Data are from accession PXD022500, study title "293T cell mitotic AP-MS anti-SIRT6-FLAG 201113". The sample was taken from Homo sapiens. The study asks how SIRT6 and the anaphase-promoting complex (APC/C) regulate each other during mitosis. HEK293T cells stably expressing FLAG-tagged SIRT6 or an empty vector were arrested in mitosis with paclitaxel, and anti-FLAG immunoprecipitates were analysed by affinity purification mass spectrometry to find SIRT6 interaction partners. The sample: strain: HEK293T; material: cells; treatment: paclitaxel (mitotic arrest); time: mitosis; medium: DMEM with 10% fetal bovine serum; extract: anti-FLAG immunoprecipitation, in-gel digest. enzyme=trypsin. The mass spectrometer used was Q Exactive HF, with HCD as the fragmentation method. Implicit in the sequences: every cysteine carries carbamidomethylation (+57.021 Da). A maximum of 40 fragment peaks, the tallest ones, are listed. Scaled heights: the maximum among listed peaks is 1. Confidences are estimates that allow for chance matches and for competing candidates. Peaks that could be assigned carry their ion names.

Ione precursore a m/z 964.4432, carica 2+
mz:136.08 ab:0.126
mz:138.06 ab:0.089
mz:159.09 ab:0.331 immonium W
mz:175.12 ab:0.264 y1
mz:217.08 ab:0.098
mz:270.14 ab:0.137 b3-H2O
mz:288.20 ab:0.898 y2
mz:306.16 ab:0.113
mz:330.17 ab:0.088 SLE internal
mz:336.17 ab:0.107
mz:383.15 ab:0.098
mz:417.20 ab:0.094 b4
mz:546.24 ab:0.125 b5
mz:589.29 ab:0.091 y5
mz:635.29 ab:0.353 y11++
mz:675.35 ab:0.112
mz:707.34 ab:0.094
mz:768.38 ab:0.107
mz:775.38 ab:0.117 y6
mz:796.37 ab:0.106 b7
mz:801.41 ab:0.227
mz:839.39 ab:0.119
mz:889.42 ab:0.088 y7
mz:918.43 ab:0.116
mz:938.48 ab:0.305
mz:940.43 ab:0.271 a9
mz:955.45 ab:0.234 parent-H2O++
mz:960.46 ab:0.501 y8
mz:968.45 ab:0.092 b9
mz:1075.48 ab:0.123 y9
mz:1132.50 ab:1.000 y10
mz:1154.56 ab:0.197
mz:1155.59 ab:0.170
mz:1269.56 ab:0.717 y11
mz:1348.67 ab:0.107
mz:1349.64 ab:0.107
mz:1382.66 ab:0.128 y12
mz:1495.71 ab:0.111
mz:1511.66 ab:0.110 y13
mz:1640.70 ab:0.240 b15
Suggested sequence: SSLEELHGDANWGEDLR (almost certain)
Mods: none
Calculated mass: 1926.8708 Da
Precursor mass error: +0.6 ppm
Intensity explained: 72%
Cleavages seen: 11 of 16